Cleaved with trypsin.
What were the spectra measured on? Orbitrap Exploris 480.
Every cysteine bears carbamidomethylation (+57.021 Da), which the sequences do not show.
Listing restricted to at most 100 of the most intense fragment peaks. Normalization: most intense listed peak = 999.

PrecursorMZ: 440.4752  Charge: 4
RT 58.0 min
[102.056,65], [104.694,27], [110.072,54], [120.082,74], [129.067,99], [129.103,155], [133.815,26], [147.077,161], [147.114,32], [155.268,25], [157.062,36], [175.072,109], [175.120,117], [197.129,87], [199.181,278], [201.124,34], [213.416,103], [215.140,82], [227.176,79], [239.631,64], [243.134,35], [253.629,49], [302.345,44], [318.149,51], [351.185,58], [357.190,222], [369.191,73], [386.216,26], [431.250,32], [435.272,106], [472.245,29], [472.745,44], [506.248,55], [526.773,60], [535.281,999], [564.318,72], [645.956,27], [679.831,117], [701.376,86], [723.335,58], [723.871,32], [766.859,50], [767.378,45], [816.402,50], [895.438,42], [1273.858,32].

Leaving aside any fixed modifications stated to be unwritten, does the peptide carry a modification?
Nope.

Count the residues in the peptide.
The peptide is 15 residues long.

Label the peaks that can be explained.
[(175.120, "y1 +R"), (435.272, "y3 +FI"), (564.318, "y4 +E"), (701.376, "y5 +H"), (351.185, "y5++"), (816.402, "y6 +D"), (535.281, "y8++ +PR"), (357.190, "y8+++"), (679.831, "y11++ +SSD"), (723.335, "y12++ +S"), (766.859, "y13++ +S"), (227.176, "b2 +LL"), (472.245, "b9++"), (526.773, "y8-NH3++"), (199.181, "a2"), (147.077, "int(SS-CO)"), (157.062, "int(SS-H2O)"), (175.072, "int(SS)"), (201.124, "int(LS)"), (369.191, "int(DPR)"), (506.248, "int(PRDH)"), (102.056, "imm. E"), (110.072, "imm. H"), (120.082, "imm. F")]

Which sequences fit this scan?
{"LLSSSSDPRDHEFIR": 0.99}

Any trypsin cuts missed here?
1 missed: after R9.